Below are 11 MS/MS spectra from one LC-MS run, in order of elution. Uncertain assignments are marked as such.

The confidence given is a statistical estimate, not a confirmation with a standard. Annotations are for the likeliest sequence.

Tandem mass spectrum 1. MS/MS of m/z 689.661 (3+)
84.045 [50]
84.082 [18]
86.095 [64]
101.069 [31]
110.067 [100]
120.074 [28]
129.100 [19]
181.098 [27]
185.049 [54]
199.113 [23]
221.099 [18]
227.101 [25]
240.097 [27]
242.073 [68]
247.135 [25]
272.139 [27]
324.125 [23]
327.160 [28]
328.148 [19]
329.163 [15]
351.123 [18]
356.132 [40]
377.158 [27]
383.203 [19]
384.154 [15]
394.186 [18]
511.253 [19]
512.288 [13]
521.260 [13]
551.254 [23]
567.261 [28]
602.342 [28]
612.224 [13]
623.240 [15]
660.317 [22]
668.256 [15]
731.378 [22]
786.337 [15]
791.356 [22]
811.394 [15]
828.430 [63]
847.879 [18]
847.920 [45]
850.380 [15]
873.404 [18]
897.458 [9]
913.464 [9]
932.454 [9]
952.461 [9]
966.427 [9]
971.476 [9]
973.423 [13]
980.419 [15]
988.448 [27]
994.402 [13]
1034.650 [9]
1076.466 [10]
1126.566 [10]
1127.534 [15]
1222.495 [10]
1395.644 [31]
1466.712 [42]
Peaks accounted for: 602.342 y5+ | 731.378 y6+ +E | 828.430 y7+ +P | 988.448 y8+ +C(+57.02) | 1395.644 y11+ +HNR | 1466.712 y12+ +A | 791.356 y13++ +D | 847.920 y14++ +L | 272.139 y2-NH3+ | 811.394 y7-NH3+ | 1126.566 y9-H2O+ | 1127.534 y9-NH3+ | 185.049 b2-H2O+ | 242.073 b3-H2O+ | 1222.495 b11-NH3+ | 660.317 b12-NH3++ | 84.045 immonium E-H2O | 86.095 immonium L/I
Leading candidate: DSGILDAHNRC(+57.02)PEELANR
Conf.: 90%
Lower-ranked matches: none in contention
Modified residues: carbamidomethylation on C11 | Calculated mass: 2065.9599 Da | Matched intensity: 41% | Residues whose order the peaks leave open: D1-I4, H8-R10, E14-R18

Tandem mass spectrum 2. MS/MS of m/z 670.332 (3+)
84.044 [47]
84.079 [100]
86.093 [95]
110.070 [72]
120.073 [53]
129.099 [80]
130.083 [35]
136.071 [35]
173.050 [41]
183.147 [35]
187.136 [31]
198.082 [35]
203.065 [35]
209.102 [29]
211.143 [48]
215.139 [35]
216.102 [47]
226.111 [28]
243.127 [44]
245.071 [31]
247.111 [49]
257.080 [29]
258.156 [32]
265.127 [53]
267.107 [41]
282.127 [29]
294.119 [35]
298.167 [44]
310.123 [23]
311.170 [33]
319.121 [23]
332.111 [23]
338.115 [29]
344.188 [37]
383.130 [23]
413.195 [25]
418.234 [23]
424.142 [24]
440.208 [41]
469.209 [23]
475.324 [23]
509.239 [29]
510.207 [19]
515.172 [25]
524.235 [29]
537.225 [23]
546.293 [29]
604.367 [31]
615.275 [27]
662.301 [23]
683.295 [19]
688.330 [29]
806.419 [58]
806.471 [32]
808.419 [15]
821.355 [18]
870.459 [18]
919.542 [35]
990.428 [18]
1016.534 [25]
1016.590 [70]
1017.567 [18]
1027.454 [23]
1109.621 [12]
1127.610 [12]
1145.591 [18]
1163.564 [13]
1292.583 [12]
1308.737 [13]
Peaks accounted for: 475.324 y4+ | 604.367 y5+ +E | 806.419 y7+ +SD | 919.542 y8+ +L | 1016.590 y9+ +P | 1145.591 y10+ +E | 173.050 b2+ +DG | 129.099 y1-H2O+ | 130.083 y1-NH3+ | 1127.610 y10-H2O+ | 683.295 b7-H2O+ | 216.102 a3+ | 84.044 immonium E-H2O | 84.079 immonium K-NH3
Leading candidate: DGANTLEYEPLSDESLKK
Conf.: 90%
Lower-ranked matches: none in contention
Modified residues: none | Calculated mass: 2007.9637 Da | Matched intensity: 27% | Residues whose order the peaks leave open: D1-G2, A3-Y8, S12-D13, S15-K18

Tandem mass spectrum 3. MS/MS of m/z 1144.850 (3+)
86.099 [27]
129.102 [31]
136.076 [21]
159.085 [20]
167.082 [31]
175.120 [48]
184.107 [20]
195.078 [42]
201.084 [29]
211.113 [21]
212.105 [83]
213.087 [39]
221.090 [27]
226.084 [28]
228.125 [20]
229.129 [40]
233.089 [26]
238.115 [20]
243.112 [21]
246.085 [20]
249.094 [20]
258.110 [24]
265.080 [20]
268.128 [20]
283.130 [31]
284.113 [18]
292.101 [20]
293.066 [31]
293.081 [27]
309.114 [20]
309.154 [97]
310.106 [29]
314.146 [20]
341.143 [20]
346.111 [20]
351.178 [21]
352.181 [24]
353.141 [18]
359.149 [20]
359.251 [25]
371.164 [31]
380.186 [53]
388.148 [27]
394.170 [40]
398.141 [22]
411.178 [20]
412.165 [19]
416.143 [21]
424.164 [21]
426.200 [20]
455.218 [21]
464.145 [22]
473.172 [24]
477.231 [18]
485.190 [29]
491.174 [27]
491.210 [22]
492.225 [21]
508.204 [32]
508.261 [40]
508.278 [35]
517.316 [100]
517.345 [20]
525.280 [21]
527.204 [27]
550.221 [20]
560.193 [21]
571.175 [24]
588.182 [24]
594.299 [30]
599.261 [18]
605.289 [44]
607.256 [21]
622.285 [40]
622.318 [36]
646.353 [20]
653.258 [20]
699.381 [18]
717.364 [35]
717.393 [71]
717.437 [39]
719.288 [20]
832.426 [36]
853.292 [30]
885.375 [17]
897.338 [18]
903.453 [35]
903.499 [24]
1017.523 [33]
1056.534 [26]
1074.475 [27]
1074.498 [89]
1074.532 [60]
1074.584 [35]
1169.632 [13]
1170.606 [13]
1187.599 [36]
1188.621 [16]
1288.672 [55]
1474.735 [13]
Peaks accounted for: 175.120 y1+ +R | 359.251 y3+ +LA | 517.316 y5+ +GT | 646.353 y6+ +E | 717.393 y7+ +A | 832.426 y8+ +D | 903.453 y9+ +A | 1017.523 y10+ +N | 1074.532 y11+ +G | 1187.599 y12+ +L | 594.299 y12++ | 1288.672 y13+ +T | 1474.735 y14+ +W | 1074.475 y30+++ | 212.105 b2+ +NP | 853.292 b7+ | 229.129 y2-NH3+ | 699.381 y7-H2O+ | 1056.534 y11-H2O+ | 1169.632 y12-H2O+ | 1170.606 y12-NH3+ | 195.078 b2-NH3+ | 309.114 b3-H2O+ | 310.106 b3-NH3+ | 473.172 b4-NH3+ | 588.182 b5-NH3+ | 184.107 a2+ | 243.112 internal GNA | 258.110 internal ADA | 309.154 internal PPN | 314.146 internal NAQ | 388.148 internal SAND | 491.174 internal PDYD | 508.261 internal PPNAQ | 86.099 immonium L/I | 136.076 immonium Y | 1188.621 y12+ M+1
Leading candidate: NPDYDM(+15.99)TPPNAQNPSANDWTLGNADAEGTLAR
Conf.: 90%
Lower-ranked matches: none in contention
Modified residues: oxidation on M6 | Calculated mass: 3431.4960 Da | Matched intensity: 44% | Residues whose order the peaks leave open: N1-P2, D3-T7, P8-D18, G28-T29, L30-A31

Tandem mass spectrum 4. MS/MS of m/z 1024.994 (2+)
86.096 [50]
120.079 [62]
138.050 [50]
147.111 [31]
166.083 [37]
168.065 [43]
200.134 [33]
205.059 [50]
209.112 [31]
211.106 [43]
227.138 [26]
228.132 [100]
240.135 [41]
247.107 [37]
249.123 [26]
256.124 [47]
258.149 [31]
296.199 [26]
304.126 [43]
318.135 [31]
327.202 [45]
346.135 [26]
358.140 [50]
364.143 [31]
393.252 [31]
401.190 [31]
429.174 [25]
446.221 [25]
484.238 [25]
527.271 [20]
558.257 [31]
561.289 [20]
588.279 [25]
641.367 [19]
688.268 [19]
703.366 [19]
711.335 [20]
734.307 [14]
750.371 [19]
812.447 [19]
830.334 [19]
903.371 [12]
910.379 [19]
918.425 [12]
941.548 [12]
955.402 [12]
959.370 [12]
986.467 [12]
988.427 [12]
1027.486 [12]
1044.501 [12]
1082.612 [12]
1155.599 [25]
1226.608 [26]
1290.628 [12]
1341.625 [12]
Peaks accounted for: 147.111 y1+ +K | 393.252 y3+ +FV | 641.367 y5+ +TF | 1290.628 y12+ | 228.132 b2+ +VQ | 327.202 b3+ +V | 986.467 y8-H2O+ | 1226.608 y12-CH4SO+ | 1341.625 y13-CH4SO+ | 211.106 b2-NH3+ | 1027.486 b11-H2O+ | 200.134 a2+ | 318.135 internal TDT | 86.096 immonium L/I | 120.079 immonium F
Leading candidate: VQVM(+15.99)GIDAGGTM(+15.99)TDTFFVK
Conf.: 90%
Lower-ranked matches: none in contention
Modified residues: oxidation on M4 and oxidation on M12 | Calculated mass: 2047.9595 Da | Matched intensity: 33% | Residues whose order the peaks leave open: V1-Q2, M4-D7, A8-D14, T15-F16, F17-V18

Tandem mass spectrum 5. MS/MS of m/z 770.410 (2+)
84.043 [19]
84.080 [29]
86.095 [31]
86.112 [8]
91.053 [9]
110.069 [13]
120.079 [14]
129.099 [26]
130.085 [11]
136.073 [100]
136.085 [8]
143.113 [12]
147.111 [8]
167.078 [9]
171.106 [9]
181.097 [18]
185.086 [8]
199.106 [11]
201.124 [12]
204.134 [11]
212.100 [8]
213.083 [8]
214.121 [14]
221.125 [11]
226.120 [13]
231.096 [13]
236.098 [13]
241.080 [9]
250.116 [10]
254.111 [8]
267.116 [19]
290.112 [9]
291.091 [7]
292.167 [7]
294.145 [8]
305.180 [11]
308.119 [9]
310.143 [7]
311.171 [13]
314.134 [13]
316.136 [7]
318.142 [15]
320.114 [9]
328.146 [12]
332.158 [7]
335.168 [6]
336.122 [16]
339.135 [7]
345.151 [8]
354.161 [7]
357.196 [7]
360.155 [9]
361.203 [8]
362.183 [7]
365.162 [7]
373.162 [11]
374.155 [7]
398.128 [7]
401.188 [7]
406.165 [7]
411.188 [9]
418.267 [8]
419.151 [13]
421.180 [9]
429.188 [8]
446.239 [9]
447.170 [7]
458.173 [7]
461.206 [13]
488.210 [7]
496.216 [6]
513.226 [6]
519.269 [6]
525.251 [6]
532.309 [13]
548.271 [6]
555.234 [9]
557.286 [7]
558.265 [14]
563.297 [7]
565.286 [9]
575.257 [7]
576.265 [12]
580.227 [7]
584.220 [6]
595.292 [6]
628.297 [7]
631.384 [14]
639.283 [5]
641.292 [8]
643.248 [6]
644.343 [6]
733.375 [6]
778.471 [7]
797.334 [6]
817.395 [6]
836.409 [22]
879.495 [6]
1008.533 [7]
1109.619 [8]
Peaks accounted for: 147.111 y1+ +K | 204.134 y2+ +G | 305.180 y3+ +T | 418.267 y4+ +L | 532.309 y5+ +N | 631.384 y6+ +V | 778.471 y7+ +F | 879.495 y8+ +T | 1109.619 y10+ +TE | 1008.533 b9+ | 129.099 y1-H2O+ | 130.085 y1-NH3+ | 595.292 y11-NH3++ | 733.375 y13-NH3++ | 143.113 a2+ | 310.143 internal PTE-H2O | 328.146 internal PTE | 576.265 internal PTETF | 84.043 immonium E-H2O | 84.080 immonium K-NH3 | 86.095 immonium L/I | 120.079 immonium F | 136.073 immonium Y
Leading candidate: GIYPTETFVNLTGK
Conf.: 99%
Lower-ranked matches: none in contention
Modified residues: none | Calculated mass: 1538.7981 Da | Matched intensity: 35% | Residues whose order the peaks leave open: G1-P4, T5-E6

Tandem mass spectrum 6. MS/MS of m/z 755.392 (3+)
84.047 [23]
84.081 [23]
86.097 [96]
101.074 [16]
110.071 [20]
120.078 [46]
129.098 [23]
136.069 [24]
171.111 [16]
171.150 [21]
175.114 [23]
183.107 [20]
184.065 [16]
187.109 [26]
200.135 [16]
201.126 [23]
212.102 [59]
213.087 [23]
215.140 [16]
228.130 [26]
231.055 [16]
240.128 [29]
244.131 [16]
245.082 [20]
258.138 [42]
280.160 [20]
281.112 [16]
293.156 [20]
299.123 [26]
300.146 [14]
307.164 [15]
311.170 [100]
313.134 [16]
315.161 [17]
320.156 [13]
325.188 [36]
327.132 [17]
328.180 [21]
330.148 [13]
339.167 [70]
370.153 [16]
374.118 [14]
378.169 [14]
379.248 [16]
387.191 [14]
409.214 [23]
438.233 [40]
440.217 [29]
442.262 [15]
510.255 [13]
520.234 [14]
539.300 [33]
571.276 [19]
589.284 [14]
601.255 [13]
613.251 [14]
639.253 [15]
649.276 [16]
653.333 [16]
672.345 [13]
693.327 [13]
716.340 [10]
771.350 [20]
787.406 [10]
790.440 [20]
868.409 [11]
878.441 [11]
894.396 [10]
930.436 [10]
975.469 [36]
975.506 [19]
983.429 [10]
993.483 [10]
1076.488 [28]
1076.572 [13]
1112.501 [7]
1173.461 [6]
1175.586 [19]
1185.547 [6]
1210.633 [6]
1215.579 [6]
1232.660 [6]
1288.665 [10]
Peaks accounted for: 520.234 y4+ | 649.276 y5+ +E | 878.441 y7+ +TK | 975.469 y8+ +P | 1076.488 y9+ +T | 1175.586 y10+ +V | 1288.665 y11+ +L | 339.167 b4+ | 438.233 b5+ +V | 258.138 y2-H2O+ | 387.191 y3-H2O+ | 693.327 y12-NH3++ | 84.047 a1+ | 311.170 a4+ | 325.188 internal PNL | 327.132 internal DPN | 374.118 internal EDE | 440.217 internal IDPN | 571.276 internal PTKED | 84.081 immonium K-NH3 | 86.097 immonium L/I | 101.074 immonium Q
Leading candidate: (-17.03)-QGGIVVIDPNLVTPTKEDEEK
Conf.: 90%
Lower-ranked matches: none in contention
Modified residues: cyclisation to pyroglutamate on the N-terminus | Calculated mass: 2263.1584 Da | Matched intensity: 39% | Residues whose order the peaks leave open: Q1-I4, V6-N10, T15-K16, D18-K21

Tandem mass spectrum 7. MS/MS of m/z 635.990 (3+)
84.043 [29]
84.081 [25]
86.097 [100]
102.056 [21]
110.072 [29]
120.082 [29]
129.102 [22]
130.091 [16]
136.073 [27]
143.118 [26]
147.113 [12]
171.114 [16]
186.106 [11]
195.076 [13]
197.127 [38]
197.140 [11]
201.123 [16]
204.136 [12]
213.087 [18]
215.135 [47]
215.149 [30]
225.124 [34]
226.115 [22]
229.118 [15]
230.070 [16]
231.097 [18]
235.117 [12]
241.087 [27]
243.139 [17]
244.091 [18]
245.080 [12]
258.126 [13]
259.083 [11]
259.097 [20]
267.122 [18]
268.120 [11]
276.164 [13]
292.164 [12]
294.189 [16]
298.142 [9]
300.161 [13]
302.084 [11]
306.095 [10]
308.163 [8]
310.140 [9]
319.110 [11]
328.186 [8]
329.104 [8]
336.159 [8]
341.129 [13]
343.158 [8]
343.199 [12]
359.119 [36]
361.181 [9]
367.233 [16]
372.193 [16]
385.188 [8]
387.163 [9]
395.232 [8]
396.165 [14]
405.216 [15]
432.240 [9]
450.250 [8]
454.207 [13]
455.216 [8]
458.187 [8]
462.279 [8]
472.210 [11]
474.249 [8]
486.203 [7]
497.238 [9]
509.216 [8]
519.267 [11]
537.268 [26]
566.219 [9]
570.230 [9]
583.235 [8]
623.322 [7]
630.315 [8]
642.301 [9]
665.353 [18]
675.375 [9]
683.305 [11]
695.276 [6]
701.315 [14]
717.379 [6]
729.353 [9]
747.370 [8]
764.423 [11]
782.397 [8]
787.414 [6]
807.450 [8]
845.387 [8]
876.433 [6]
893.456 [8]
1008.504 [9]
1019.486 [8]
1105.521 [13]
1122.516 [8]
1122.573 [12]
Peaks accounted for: 147.113 y1+ +K | 294.189 y2+ +F | 537.268 y4+ +DQ | 665.353 y5+ +K | 764.423 y6+ +V | 893.456 y7+ +E | 1008.504 y8+ +D | 1122.516 y9+ +N | 747.370 y12++ +EEI | 243.139 b2+ +EL | 300.161 b3+ +G | 129.102 y1-H2O+ | 130.091 y1-NH3+ | 405.216 y3-NH3+ | 519.267 y4-H2O+ | 876.433 y7-NH3+ | 1105.521 y9-NH3+ | 225.124 b2-H2O+ | 395.232 b4-H2O+ | 102.056 a1+ | 215.135 a2+ | 630.315 parent-NH3+++ | 343.158 internal IND | 343.199 internal VKD | 359.119 internal NDE | 372.193 internal KDQ | 458.187 internal NDEV | 472.210 internal EIND | 84.043 immonium E-H2O | 84.081 immonium K-NH3 | 86.097 immonium L/I | 120.082 immonium F
Leading candidate: ELGLEEINDEVKDQFK
Conf.: 99%
Lower-ranked matches: none in contention
Modified residues: none | Calculated mass: 1904.9367 Da | Matched intensity: 42% | Residues whose order the peaks leave open: E1-L2, E5-I7, D13-Q14

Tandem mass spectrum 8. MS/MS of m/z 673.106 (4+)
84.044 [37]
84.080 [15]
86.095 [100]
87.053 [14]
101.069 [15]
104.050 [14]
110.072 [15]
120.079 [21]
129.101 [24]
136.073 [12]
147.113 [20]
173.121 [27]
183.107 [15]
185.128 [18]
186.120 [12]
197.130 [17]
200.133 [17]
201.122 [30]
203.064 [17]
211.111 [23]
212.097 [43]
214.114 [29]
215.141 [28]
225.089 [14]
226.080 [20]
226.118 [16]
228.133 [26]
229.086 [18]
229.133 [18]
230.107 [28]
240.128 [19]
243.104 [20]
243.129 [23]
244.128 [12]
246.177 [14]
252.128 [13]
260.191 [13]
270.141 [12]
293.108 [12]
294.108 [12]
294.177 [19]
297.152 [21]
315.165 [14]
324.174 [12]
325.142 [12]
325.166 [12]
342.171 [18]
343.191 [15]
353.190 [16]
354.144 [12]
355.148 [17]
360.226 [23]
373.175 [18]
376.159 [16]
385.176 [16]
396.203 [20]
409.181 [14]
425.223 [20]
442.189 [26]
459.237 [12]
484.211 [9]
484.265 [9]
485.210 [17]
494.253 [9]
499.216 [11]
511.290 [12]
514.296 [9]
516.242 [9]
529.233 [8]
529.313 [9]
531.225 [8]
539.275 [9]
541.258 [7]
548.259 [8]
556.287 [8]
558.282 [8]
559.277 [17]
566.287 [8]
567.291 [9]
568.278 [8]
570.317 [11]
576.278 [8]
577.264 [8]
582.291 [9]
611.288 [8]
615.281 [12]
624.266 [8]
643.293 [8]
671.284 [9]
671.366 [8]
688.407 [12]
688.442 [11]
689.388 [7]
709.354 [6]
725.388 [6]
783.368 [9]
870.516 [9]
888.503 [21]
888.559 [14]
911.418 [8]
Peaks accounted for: 147.113 y1+ +K | 246.177 y2+ +V | 360.226 y3+ +N | 294.177 y5++ +QV | 688.407 y6+ +T | 888.503 y8+ +SI | 203.064 b2+ +SD | 373.175 b4+ +LG | 559.277 b6+ +SV | 129.101 y1-H2O+ | 343.191 y3-NH3+ | 570.317 y5-NH3+ | 671.366 y6-NH3+ | 870.516 y8-H2O+ | 355.148 b4-H2O+ | 442.189 b5-H2O+ | 541.258 b6-H2O+ | 783.368 b8-H2O+ | 911.418 b9-H2O+ | 226.118 internal GSV-H2O | 244.128 internal GSV | 297.152 internal SVQ-H2O | 315.165 internal SVQ | 84.044 immonium Q-NH3 | 84.080 immonium K-NH3 | 86.095 immonium L/I | 87.053 immonium N | 101.069 immonium Q
Leading candidate: SDLGSVQNQMISTVNNISITQVNVK
Conf.: 90%
Lower-ranked matches: none in contention
Modified residues: none | Calculated mass: 2688.3752 Da | Matched intensity: 34% | Residues whose order the peaks leave open: S1-D2, L3-G4, S5-V6, Q7-I17, S18-I19, Q21-V22

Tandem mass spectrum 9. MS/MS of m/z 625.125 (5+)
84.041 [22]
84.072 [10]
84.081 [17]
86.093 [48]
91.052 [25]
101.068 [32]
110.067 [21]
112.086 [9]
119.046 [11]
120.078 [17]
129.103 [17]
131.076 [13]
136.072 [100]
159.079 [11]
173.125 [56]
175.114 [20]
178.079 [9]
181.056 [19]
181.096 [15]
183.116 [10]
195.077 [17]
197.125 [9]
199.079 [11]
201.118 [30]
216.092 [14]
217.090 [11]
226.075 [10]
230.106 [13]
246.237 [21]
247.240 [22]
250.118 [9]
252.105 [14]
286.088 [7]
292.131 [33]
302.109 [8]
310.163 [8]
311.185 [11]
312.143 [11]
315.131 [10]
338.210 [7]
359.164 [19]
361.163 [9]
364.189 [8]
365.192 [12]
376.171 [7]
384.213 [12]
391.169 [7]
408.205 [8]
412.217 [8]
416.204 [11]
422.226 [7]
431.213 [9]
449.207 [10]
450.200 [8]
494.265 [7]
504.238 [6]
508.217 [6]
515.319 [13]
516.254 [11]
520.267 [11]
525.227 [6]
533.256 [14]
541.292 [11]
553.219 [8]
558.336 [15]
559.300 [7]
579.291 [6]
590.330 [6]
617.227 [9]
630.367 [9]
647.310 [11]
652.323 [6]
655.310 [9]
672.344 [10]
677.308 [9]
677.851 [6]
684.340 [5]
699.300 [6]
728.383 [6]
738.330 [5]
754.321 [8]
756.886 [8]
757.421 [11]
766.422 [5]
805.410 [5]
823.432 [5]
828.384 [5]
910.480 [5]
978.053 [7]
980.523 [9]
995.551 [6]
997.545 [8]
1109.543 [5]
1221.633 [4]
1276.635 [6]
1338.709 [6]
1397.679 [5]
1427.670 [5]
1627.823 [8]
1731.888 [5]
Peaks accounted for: 175.114 y1+ +R | 677.851 y11++ | 756.886 y13++ +SA | 201.118 b2+ +TV | 364.189 b3+ +Y | 558.336 y4-NH3+ | 672.344 y5-NH3+ | 183.116 b2-H2O+ | 173.125 a2+ | 101.068 immonium Q | 112.086 immonium R-NH3
Leading candidate: TVYQLNQSAYSQLLSATQELGHNPFRR
Conf.: 60%
Lower-ranked matches: none in contention

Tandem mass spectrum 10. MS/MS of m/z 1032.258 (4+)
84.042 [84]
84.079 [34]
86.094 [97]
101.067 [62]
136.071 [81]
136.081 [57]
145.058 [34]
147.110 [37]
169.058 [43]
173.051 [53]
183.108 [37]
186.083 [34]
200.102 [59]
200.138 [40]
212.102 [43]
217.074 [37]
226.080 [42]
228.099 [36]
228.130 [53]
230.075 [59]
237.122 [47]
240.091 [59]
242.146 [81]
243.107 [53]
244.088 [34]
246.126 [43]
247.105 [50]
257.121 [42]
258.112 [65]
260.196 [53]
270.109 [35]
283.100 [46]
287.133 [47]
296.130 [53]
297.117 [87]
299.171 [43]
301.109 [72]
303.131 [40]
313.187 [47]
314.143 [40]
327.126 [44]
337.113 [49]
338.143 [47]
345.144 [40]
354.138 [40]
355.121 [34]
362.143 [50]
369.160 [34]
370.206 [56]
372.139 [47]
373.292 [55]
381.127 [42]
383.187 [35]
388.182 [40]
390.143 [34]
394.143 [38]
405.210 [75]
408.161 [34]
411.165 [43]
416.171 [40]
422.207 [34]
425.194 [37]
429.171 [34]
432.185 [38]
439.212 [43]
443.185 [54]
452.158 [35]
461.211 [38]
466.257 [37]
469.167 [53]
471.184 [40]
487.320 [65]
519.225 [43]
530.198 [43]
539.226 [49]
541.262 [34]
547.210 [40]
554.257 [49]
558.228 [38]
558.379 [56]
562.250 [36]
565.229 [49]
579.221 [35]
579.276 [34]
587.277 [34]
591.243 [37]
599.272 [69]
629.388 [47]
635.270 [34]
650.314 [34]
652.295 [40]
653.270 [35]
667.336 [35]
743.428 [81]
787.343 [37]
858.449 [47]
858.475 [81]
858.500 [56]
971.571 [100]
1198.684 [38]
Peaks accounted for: 147.110 y1+ +K | 260.196 y2+ +L | 373.292 y3+ +L | 487.320 y4+ +N | 558.379 y5+ +A | 629.388 y6+ +A | 743.428 y7+ +N | 173.051 b2+ +DG | 471.184 b6-H2O+ | 558.228 b7-H2O+ | 787.343 b10-H2O+ | 145.058 a2+ | 84.042 immonium Q-NH3 | 84.079 immonium K-NH3 | 86.094 immonium L/I | 101.067 immonium Q
Leading candidate: DGTSGASGATGSNGQTYSQNAIQYLQDQQNILNNAANLLK
Conf.: 60%
Lower-ranked matches: none in contention

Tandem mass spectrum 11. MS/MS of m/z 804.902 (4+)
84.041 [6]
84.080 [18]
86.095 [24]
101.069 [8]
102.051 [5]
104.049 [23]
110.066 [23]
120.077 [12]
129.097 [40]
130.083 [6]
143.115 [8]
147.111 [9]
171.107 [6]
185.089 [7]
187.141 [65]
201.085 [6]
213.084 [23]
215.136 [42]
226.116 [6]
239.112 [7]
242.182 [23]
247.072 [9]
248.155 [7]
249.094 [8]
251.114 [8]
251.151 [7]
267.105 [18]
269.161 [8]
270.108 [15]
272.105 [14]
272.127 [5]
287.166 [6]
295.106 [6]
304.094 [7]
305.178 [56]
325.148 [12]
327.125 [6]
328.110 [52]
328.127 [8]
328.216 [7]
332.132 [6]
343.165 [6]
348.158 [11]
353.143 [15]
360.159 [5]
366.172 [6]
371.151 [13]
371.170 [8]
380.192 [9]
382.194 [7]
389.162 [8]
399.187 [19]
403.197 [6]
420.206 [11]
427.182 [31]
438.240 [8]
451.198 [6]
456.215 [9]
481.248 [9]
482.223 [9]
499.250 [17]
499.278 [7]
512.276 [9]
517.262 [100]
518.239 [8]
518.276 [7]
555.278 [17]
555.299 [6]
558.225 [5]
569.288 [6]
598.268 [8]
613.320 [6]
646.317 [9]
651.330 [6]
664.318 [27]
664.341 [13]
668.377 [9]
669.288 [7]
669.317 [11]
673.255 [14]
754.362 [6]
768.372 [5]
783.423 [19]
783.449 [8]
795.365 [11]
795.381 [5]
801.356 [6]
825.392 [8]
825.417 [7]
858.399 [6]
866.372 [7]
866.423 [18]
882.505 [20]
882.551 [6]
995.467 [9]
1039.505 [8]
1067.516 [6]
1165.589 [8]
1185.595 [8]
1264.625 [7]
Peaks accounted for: 147.111 y1+ +K | 248.155 y2+ +T | 305.178 y3+ +G | 420.206 y4+ +D | 517.262 y5+ +P | 664.341 y6+ +F | 795.365 y7+ +M | 866.423 y8+ +A | 995.467 y9+ +E | 1165.589 y11+ +GI | 1264.625 y12+ +V | 215.136 b2+ +TL | 328.216 b3+ +L | 668.377 b6+ +KPD | 783.423 b7+ +D | 882.505 b8+ +V | 1185.595 b11+ +MDG | 130.083 y1-NH3+ | 287.166 y3-H2O+ | 403.197 y4-NH3+ | 499.250 y5-H2O+ | 646.317 y6-H2O+ | 669.317 b13-H2O++ | 187.141 a2+ | 270.108 internal PDG | 272.127 internal DGV | 304.094 internal MDG | 328.110 internal PDD | 332.132 internal EAM | 343.165 internal DGVA | 360.159 internal FPD | 366.172 internal HEV | 371.151 internal PDGT | 380.192 internal IHE | 382.194 internal MIH | 427.182 internal PDDV | 456.215 internal KPDD | 558.225 internal PDDVM | 673.255 internal PDDVMD | 84.080 immonium K-NH3 | 86.095 immonium L/I
Leading candidate: TLLKPDDVMDGVASMIHEVGIEAMFPDGTK
Conf.: 99%
Lower-ranked matches: none in contention
Modified residues: none | Calculated mass: 3215.5553 Da | Matched intensity: 54% | Residues whose order the peaks leave open: T1-L2, K4-D6, M9-G11, V12-E18, G20-I21

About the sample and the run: The sample: organism: Helicobacter pylori. Proteolysis was carried out with trypsin.